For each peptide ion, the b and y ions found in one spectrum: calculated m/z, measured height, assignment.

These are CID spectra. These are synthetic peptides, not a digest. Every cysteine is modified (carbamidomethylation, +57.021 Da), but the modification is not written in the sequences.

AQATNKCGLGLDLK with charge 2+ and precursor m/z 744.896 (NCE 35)
260.20 403 y2+
271.14 60 b3+
358.22 27 y7++
372.19 45 b4+
375.22 115 y3+
387.68 13 b7++
416.19 12 b8++
438.24 9 y8++
472.73 113 b9++
486.23 48 b5+
488.31 64 y4+
501.25 17 b10++
502.28 44 y9++
545.33 295 y5+
557.79 26 b11++
559.31 46 y10++
609.83 109 y11++
614.33 78 b6+
615.30 147 b12++
645.35 502 y12++
658.41 75 y6+
671.84 60 b13++
709.38 113 y13++
715.43 216 y7+
774.36 81 b7+
831.38 47 b8+
875.47 418 y8+
944.46 287 b9+
1001.48 35 b10+
1003.56 197 y9+
1114.57 119 b11+
1117.60 199 y10+
1218.65 184 y11+
1229.59 999 b12+
1289.69 253 y12+
1342.68 171 b13+
1417.75 2 y13+

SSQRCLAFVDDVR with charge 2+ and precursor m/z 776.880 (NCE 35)
274.19 455 y2+
303.13 2 b3+
389.21 85 y3+
402.20 2 b7++
411.21 3 y7++
459.23 19 b4+
475.73 4 b8++
504.24 19 y4+
525.26 5 b9++
582.78 2 b10++
603.31 27 y5+
619.26 11 b5+
625.82 12 y10++
640.29 6 b11++
689.82 5 b12++
689.85 5 y11++
732.35 36 b6+
733.36 28 y12++
750.38 51 y6+
803.38 37 b7+
821.42 44 y7+
934.50 28 y8+
950.45 30 b8+
1049.52 37 b9+
1094.53 50 y9+
1164.55 251 b10+
1250.63 4 y10+
1279.57 999 b11+
1378.64 32 b12+
1378.69 32 y11+

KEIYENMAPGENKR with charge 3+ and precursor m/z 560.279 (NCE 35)
175.12 18 y1+
186.12 1 b3++
209.13 6 y3++
258.14 8 b2+
302.16 13 y5++
303.21 11 y2+
332.17 4 b5++
350.69 418 y6++
371.23 16 b3+
386.21 82 y7++
389.19 20 b6++
417.26 123 y3+
451.73 14 y8++
454.71 67 b7++
490.23 32 b8++
508.75 29 y9++
534.29 21 b4+
538.76 28 b9++
546.30 24 y4+
567.27 2 b10++
573.27 24 y10++
603.32 114 y5+
654.80 72 y11++
663.33 32 b5+
688.81 5 b12++
700.37 999 y6+
711.35 273 y12++
771.41 84 y7+
775.87 329 y13++
777.38 237 b6+
902.45 9 y8+
908.42 206 b7+
979.46 116 b8+
1016.49 6 y9+
1076.51 1 b9+
1133.53 1 b10+
1145.54 2 y10+
1262.57 2 b11+
1308.60 1 y11+
1376.62 1 b12+

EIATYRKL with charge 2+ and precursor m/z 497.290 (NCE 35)
243.13 199 b2+
260.20 44 y2+
290.18 4 y4++
314.17 49 b3+
340.71 162 y5++
367.70 131 b6++
376.23 839 y6++
415.22 65 b4+
416.30 130 y3+
431.74 502 b7++
432.77 465 y7++
578.28 6 b5+
579.36 273 y4+
680.41 385 y5+
734.38 94 b6+
751.45 999 y6+
862.48 69 b7+
864.53 3 y7+

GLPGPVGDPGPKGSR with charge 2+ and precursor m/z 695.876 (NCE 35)
262.15 2 y2+
268.17 1 b3+
319.17 11 y3+
325.19 3 b4+
349.70 4 y7++
407.21 1 y8++
422.24 2 b5+
435.73 2 y9++
447.27 2 y4+
485.26 2 y10++
521.31 12 b6+
533.79 57 y11++
544.32 10 y5+
562.30 19 y12++
565.30 2 b13++
578.33 7 b7+
601.34 16 y6+
610.82 999 y13++
667.36 9 y14++
698.39 122 y7+
790.41 1 b9+
813.42 11 y8+
847.43 2 b10+
870.44 29 y9+
944.48 1 b11+
969.51 3 y10+
1066.56 17 y11+
1072.58 4 b12+
1123.59 14 y12+
1129.60 1 b13+
1216.63 2 b14+
1220.64 8 y13+

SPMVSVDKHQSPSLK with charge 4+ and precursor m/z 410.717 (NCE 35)
147.11 31 y1+
185.09 138 b2+
222.64 64 y4++
260.20 17 y2+
266.15 6 y7+++
266.16 6 y5++
308.85 98 y8+++
316.13 29 b3+
327.83 101 b9+++
330.19 67 y6++
347.19 61 y9+++
347.23 61 y3+
370.52 165 b10+++
380.21 72 y10+++
398.72 113 y7++
399.53 339 b11+++
415.20 42 b4+
422.72 1 b8++
442.25 130 y12+++
444.28 265 y4+
460.89 35 b13+++
462.77 89 y8++
485.93 999 y13+++
491.24 69 b9++
498.59 55 b14+++
502.23 412 b5+
518.28 919 y14+++
520.28 376 y9++
531.31 61 y5+
555.27 39 b10++
569.81 97 y10++
598.79 35 b11++
601.30 10 b6+
613.33 268 y11++
647.32 14 b12++
659.37 16 y6+
662.86 161 y12++
690.83 61 b13++
716.33 16 b7+
728.38 11 y13++
747.37 2 b14++
796.43 25 y7+
844.42 5 b8+
924.53 2 y8+

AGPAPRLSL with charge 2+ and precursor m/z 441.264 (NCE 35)
129.07 1 b2+
132.10 4 y1+
219.13 11 y2+
226.12 42 b3+
275.66 1 b6++
293.19 2 y5++
297.16 120 b4+
328.71 1 y6++
332.20 4 b7++
332.22 4 y3+
375.72 34 b8++
377.23 999 y7++
394.21 3 b5+
405.75 93 y8++
488.32 5 y4+
550.31 4 b6+
585.37 381 y5+
656.41 29 y6+
663.39 17 b7+
750.43 17 b8+
753.46 19 y7+
810.48 2 y8+

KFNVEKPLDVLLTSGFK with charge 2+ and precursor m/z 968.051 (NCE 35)
276.17 4 b2+
294.18 13 y2+
351.20 17 y3+
390.21 13 b3+
438.23 49 y4+
489.28 50 b4+
490.28 27 y9++
536.30 8 b9++
539.28 87 y5+
595.34 4 y11++
618.32 112 b5+
642.37 6 b11++
652.37 71 y6+
659.39 14 y12++
698.91 8 b12++
723.91 8 y13++
746.42 258 b6+
749.44 8 b13++
765.45 78 y7+
773.45 8 y14++
792.95 9 b14++
821.46 42 b15++
830.47 140 y15++
843.47 10 b7+
864.52 256 y8+
895.00 70 b16++
904.00 312 y16++
956.56 20 b8+
979.55 37 y9+
1071.58 164 b9+
1092.63 22 y10+
1170.65 55 b10+
1189.68 999 y11+
1283.74 60 b11+
1317.78 299 y12+
1396.82 82 b12+
1446.82 176 y13+
1497.87 46 b13+
1545.89 46 y14+
1584.90 18 b14+
1641.92 15 b15+
1659.93 24 y15+
1788.99 7 b16+
1807.00 6 y16+

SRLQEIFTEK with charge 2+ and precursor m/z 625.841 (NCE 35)
244.14 75 b2+
276.16 175 y2+
307.67 8 b5++
319.18 2 y5++
357.22 45 b3+
364.21 19 b6++
377.20 440 y3+
437.74 25 b7++
447.73 8 y7++
485.28 215 b4+
488.27 111 b8++
504.27 22 y8++
524.27 503 y4+
552.79 48 b9++
582.32 40 y9++
614.33 865 b5+
637.36 347 y5+
727.41 999 b6+
766.40 146 y6+
874.48 977 b7+
894.46 79 y7+
975.53 559 b8+
1007.54 210 y8+
1104.57 991 b9+
1163.64 1 y9+

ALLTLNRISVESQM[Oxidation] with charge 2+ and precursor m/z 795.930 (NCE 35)
294.11 75 y2+
298.21 32 b3+
381.14 378 y3+
399.26 40 b4+
448.29 17 b8++
483.24 31 y8++
510.19 354 y4+
512.34 82 b5+
540.26 42 y9++
541.34 30 b10++
596.80 79 y10++
605.86 144 b11++
609.25 373 y5+
626.39 163 b6+
647.33 304 y11++
649.38 116 b12++
696.29 502 y6+
713.41 308 b13++
760.41 300 y13++
782.49 257 b7+
809.37 78 y7+
895.57 631 b8+
965.47 130 y8+
982.60 332 b9+
1079.52 155 y9+
1081.67 999 b10+
1192.60 60 y10+
1210.72 772 b11+
1293.65 60 y11+
1297.75 185 b12+
1406.73 17 y12+
1425.81 121 b13+

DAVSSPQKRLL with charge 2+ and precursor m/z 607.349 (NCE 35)
187.07 100 b2+
245.19 22 y2+
286.14 115 b3+
329.22 15 y5++
373.17 69 b4+
377.75 240 y6++
401.29 138 y3+
407.21 7 b8++
421.27 129 y7++
460.20 47 b5+
464.78 404 y8++
485.26 205 b9++
514.32 399 y9++
529.38 102 y4+
541.80 375 b10++
549.84 999 y10++
557.26 7 b6+
657.44 49 y5+
685.32 18 b7+
754.49 989 y6+
813.41 11 b8+
841.53 379 y7+
928.56 563 y8+
969.51 26 b9+
1027.63 31 y9+
1082.60 8 b10+
1098.66 1 y10+

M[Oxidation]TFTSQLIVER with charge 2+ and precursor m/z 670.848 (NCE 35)
249.09 261 b2+
304.16 331 y2+
315.20 3 y5++
379.23 20 y6++
396.16 215 b3+
403.23 999 y3+
422.75 4 y7++
473.27 4 y8++
497.21 156 b4+
516.31 506 y4+
546.81 68 y9++
584.24 44 b5+
597.33 9 y10++
629.40 424 y5+
712.30 61 b6+
757.46 247 y6+
825.38 170 b7+
844.49 421 y7+
938.47 312 b8+
945.54 720 y8+
1037.53 155 b9+
1092.60 421 y9+
1166.58 68 b10+
1193.65 17 y10+

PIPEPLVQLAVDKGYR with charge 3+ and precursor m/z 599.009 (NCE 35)
169.59 1 y2++
175.12 1 y1+
198.11 1 y3++
211.14 187 b2+
319.67 1 y5++
338.18 2 y2+
369.20 4 y6++
395.20 10 y3+
534.29 6 b5+
574.82 9 y10++
631.37 2 y11++
638.33 7 y5+
647.38 4 b6+
700.91 19 b13++
729.42 2 b14++
737.39 9 y6+
746.44 2 b7+
792.94 999 y14++
808.43 9 y7+
849.48 13 y15++
874.50 4 b8+
921.52 5 y8+
987.59 1 b9+
1049.57 5 y9+
1058.62 1 b10+
1148.64 2 y10+
1157.69 1 b11+
1272.72 5 b12+
1358.78 1 y12+
1400.81 1 b13+